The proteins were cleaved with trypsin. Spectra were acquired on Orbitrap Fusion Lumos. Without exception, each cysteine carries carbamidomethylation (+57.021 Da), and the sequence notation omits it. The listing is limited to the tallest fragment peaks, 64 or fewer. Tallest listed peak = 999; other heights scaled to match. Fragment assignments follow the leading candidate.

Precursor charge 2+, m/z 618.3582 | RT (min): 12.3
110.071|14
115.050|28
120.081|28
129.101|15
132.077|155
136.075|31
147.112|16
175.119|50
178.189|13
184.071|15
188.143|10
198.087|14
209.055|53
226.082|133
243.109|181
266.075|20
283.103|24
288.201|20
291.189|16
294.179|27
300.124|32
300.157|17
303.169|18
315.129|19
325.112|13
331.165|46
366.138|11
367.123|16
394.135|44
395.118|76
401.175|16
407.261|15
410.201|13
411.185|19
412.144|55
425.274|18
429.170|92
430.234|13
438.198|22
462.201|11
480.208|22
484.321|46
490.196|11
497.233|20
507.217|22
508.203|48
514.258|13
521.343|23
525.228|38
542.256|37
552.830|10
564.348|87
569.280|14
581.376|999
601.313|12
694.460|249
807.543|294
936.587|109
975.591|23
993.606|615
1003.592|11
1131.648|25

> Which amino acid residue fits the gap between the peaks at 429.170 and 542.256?
Subtraction gives 113.086, which matches the residue mass of leucine or isoleucine (L/I) (113.084).

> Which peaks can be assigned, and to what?
* 175.12 = y1+
* 288.20 = y2+
* 484.32 = y4+
* 581.38 = y5+
* 291.19 = y5++
* 694.46 = y6+
* 807.54 = y7+
* 936.59 = y8+
* 993.61 = y9+
* 243.11 = b2+
* 429.17 = b4+
* 542.26 = b5+
* 564.35 = y5-NH3+
* 975.59 = y9-H2O+
* 226.08 = b2-NH3+
* 283.10 = b3-NH3+
* 412.14 = b4-NH3+
* 525.23 = b5-NH3+
* 401.18 = a4+
* 514.26 = a5+
* 294.18 = internal-PPV
* 300.16 = internal-GEL
* 315.13 = internal-QGE
* 407.26 = internal-IPPV

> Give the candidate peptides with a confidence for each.
1) NQGELIPPVLR: very strong

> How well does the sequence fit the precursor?
With a calculated m/z of 618.3590, the error comes to -1.2 ppm.

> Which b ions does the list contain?
b2, b4 and b5.